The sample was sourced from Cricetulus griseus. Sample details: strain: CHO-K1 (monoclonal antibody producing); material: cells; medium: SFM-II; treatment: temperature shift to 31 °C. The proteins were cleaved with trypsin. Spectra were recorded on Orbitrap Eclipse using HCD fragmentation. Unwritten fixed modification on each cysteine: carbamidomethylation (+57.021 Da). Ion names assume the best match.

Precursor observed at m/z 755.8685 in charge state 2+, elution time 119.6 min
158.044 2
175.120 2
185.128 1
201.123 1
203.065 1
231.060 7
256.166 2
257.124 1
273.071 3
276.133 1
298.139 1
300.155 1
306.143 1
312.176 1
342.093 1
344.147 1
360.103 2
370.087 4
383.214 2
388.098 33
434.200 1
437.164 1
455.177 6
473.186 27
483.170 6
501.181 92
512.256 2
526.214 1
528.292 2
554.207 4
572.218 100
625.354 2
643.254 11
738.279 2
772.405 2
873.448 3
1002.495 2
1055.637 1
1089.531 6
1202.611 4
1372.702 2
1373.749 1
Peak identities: b3 at 306.143, b4 at 434.200
Assignment: TGFQQMAQGLLSET (35%)
Precursor neutral mass: 1509.722 Da